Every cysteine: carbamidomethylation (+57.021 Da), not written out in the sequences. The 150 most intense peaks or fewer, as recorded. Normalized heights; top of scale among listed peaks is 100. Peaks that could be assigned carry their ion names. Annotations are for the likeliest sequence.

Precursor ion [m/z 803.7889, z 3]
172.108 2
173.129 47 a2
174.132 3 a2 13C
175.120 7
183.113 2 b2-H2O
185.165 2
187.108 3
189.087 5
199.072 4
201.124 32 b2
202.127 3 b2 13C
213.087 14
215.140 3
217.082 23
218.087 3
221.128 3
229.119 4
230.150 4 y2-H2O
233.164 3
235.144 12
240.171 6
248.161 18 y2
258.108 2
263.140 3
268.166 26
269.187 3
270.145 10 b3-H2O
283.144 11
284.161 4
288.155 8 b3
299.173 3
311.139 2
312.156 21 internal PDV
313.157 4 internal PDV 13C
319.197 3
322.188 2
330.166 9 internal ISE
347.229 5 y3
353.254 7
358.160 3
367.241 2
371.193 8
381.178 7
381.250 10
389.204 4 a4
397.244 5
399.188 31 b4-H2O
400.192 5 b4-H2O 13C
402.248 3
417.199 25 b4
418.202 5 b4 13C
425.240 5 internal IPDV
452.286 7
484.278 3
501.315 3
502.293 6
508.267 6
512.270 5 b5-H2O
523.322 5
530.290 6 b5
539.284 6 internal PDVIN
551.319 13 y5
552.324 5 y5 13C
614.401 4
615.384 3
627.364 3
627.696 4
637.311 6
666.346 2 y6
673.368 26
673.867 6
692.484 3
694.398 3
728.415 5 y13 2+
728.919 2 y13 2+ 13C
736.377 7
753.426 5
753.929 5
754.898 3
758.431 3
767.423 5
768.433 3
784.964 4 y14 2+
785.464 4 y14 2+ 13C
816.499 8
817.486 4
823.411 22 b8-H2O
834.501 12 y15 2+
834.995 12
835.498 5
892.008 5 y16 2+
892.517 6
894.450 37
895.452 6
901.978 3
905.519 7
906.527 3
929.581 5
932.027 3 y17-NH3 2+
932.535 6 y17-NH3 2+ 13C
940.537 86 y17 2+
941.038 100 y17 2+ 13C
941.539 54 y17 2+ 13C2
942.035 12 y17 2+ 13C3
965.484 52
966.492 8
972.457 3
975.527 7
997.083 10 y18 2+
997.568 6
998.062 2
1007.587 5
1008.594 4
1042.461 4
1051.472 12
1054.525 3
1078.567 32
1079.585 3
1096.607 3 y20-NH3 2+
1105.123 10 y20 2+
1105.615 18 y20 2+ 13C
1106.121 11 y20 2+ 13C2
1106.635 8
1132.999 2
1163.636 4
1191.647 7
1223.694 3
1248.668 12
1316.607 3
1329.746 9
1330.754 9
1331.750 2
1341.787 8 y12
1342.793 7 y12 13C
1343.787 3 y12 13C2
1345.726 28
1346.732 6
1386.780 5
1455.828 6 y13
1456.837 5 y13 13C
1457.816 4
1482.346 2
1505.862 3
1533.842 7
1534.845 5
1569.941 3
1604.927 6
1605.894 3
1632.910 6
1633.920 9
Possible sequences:
* SISEIPDVINPLRPVLDGFVTK: 0.99
Mods: none | Intensity explained: 49% | Precursor neutral mass: 2408.345 Da | Residues whose order the peaks leave open: S1-I2, P11-L16, G18-F19, T21-K22
Apparently also in the isolation window: VYPGLLAASVEWFR (2+, m/z 804.43): y1 175.120, b2 263.140, y2 322.188, y3 508.267, y4 637.311, y5 736.377, y7 894.450, y8 965.484, y9 1078.567, y10 1191.647, y11 1248.668, y12 1345.726

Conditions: The protease used was trypsin. MS/MS fragmentation: HCD.